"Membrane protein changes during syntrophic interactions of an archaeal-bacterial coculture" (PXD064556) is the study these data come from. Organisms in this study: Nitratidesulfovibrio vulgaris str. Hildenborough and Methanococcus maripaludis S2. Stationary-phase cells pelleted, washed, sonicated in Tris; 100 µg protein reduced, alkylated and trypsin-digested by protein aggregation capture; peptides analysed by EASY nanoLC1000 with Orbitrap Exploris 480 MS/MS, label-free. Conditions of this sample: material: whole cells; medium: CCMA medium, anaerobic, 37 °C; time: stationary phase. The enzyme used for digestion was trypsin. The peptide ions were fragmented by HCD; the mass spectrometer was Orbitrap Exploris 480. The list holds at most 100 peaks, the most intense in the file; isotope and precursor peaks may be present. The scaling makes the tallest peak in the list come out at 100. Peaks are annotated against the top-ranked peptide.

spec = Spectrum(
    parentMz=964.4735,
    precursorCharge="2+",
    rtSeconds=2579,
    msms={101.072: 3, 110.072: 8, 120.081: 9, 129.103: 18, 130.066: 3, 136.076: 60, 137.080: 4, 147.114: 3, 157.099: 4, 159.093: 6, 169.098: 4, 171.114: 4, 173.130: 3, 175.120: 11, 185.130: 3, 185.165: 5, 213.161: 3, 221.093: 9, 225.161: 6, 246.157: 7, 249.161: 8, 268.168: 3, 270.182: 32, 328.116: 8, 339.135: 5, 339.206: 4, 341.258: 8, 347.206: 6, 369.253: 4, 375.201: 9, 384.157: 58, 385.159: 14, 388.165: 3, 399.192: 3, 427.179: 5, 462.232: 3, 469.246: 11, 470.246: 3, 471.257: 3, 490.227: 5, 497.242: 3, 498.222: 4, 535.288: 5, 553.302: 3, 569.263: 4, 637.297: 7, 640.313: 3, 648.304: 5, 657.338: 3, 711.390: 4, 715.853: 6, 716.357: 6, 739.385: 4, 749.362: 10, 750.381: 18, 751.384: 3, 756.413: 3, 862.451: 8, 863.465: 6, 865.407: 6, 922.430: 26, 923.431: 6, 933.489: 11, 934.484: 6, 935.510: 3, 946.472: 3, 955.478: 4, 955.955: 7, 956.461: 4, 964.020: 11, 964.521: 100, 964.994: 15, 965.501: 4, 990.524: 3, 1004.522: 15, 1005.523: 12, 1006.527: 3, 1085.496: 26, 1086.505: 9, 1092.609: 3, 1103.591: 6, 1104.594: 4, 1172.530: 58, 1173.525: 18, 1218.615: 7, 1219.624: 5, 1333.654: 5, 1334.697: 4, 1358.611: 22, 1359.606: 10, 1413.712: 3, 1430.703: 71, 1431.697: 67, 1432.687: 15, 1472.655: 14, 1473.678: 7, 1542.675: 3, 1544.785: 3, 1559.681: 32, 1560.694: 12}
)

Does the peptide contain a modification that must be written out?
Nope.

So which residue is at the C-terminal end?
That is arginine (R).

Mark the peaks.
{"120.081": "imm(F)", "129.103": "a2+", "136.076": "imm(Y)", "137.080": "imm(Y) isotope", "157.099": "b2+", "159.093": "imm(W)", "171.114": "internal-GL", "175.120": "y1+", "185.165": "internal-LV-CO", "213.161": "internal-LV", "221.093": "internal-YG", "246.157": "y2+", "270.182": "b3+", "341.258": "a4+", "369.253": "b4+", "375.201": "y3+", "388.165": "internal-SNW", "490.227": "y4+", "553.302": "b6-NH3+", "637.297": "y5+", "739.385": "b7-NH3+", "750.381": "y6+", "751.384": "y6+ isotope", "756.413": "b7+", "865.407": "y7+", "922.430": "y8+", "923.431": "y8+ isotope", "955.955": "prec-NH3++", "956.461": "prec-NH3++ isotope", "1085.496": "y9+", "1086.505": "y9+ isotope", "1172.530": "y10+", "1173.525": "y10+ isotope", "1358.611": "y11+", "1359.606": "y11+ isotope", "1472.655": "y12+", "1542.675": "y13-NH3+", "1559.681": "y13+", "1560.694": "y13+ isotope"}

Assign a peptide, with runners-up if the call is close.
VGLVSNWSYGDLFDEAR
Estimated probability: 99%

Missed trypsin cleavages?
No missed cleavages.

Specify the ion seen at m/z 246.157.
The ion y2+ gives the peak at m/z 246.157; it corresponds to the last 2 residues (AR), charge 1+.

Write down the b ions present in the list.
b2, b3, b4 and b7.